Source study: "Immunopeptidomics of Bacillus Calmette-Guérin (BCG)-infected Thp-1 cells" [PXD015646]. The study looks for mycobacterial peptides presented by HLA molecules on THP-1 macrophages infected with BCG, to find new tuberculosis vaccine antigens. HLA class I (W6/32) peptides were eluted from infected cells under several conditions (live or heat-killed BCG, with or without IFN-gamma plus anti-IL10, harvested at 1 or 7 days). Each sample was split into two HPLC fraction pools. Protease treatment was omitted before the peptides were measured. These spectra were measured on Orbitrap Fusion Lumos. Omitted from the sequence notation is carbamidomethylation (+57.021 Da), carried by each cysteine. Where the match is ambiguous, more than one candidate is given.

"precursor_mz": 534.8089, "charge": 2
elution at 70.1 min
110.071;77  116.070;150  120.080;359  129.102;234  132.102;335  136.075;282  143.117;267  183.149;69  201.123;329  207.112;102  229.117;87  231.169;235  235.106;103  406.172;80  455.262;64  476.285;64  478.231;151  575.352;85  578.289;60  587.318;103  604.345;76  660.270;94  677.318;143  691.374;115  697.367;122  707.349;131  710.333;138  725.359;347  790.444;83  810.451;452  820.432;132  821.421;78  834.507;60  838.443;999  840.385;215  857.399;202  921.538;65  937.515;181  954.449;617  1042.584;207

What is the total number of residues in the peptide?
9 residues in total.

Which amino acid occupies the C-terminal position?
Leucine or isoleucine, L/I.

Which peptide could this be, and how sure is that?
FSQKSFLVL
Match confidence: 99%

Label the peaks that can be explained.
120.080 imm. F; 132.102 y1; 207.112 a2; 231.169 y2; 235.106 b2; 476.285 int. KSFL; 578.289 b5; 697.367 a6; 707.349 b6-H2O; 725.359 b6; 810.451 a7; 820.432 b7-H2O; 821.421 b7-NH3; 834.507 y7; 838.443 b7; 921.538 y8; 937.515 b8

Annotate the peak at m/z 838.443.
m/z 838.443 is due to b7, that is, the first 7 residues (FSQKSFL), charge 1+.

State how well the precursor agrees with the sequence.
Calculation gives m/z 534.8080, hence an error of +1.6 ppm.